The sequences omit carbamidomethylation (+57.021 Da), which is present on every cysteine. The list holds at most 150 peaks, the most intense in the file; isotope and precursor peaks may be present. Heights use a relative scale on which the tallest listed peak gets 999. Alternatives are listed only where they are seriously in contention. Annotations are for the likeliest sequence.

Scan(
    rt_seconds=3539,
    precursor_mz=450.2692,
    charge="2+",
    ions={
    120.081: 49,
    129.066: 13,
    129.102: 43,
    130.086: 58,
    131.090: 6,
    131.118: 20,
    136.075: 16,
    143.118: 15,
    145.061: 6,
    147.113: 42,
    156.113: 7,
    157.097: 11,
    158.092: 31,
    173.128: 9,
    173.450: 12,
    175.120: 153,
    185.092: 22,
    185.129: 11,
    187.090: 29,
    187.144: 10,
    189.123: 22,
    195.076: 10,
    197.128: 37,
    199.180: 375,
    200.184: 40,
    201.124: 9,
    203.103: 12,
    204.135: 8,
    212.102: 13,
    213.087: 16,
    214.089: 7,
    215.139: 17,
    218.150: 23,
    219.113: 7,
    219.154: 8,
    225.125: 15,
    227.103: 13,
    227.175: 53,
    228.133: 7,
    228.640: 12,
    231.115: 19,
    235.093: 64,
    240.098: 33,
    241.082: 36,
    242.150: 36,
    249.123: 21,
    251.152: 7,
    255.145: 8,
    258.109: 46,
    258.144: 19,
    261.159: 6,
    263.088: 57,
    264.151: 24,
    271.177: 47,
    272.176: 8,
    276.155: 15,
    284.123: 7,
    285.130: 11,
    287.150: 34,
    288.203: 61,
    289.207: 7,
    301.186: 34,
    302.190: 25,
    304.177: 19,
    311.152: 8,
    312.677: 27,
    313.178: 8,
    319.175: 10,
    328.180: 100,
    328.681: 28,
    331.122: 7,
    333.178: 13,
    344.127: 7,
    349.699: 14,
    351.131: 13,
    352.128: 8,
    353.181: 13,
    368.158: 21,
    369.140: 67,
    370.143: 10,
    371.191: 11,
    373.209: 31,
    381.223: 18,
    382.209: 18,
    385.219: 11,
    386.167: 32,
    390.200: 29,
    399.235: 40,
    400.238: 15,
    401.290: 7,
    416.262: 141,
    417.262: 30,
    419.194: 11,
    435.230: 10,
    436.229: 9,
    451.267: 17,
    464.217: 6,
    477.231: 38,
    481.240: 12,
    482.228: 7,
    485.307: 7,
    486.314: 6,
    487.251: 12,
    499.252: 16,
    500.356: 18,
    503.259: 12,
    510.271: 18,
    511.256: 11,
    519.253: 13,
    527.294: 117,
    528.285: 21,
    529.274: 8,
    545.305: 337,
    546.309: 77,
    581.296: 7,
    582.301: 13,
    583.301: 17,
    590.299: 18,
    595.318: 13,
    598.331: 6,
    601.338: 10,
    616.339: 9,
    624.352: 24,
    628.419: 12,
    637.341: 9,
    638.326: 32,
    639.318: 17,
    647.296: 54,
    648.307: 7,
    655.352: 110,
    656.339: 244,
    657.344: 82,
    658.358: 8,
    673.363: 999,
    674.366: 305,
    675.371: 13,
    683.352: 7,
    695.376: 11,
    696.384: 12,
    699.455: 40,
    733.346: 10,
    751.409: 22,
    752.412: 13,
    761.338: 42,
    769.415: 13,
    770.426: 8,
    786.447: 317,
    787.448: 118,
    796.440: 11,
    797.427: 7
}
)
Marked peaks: {"175.120": "y1 +R", "288.203": "y2 +L", "416.262": "y3 +Q", "545.305": "y4 +E", "673.363": "y5 +Q", "786.447": "y6 +I", "227.175": "b2 +LI", "158.092": "y1-NH3", "271.177": "y2-NH3", "399.235": "y3-NH3", "527.294": "y4-H2O", "264.151": "y4-H2O 2+", "655.352": "y5-H2O", "656.339": "y5-NH3", "328.180": "y5-H2O 2+", "769.415": "y6-NH3", "385.219": "y6-NH3 2+", "199.180": "a2", "240.098": "internal-QE-H2O", "242.150": "internal-IQ", "258.109": "internal-QE", "353.181": "internal-IQE-H2O", "368.158": "internal-QEQ-H2O", "371.191": "internal-IQE", "386.167": "internal-QEQ", "499.252": "internal-IQEQ", "200.184": "a2 M+1", "289.207": "y2 M+1", "328.681": "y5-H2O 2+ M+1", "400.238": "y3-NH3 M+1", "417.262": "y3 M+1", "546.309": "y4 M+1", "657.344": "y5-NH3 M+1", "674.366": "y5 M+1", "675.371": "y5 M+2", "787.448": "y6 M+1"}
Peptide: LIQEQLR
Estimated confidence: 0.50
Runners-up: LLQEQLR, probability 0.50
Mass alone cannot separate the I and L versions.

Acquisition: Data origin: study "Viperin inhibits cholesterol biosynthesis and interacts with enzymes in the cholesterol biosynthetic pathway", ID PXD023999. Sampled organism(s): Homo sapiens. Sample conditions: strain: HEK293T; material: cells; genotype: 3x-FLAG-viperin overexpression; treatment: anti-FLAG pull-down; extract: anti-FLAG immunoprecipitation. The proteins had been digested by trypsin. Data were collected with HCD fragmentation on Orbitrap Fusion.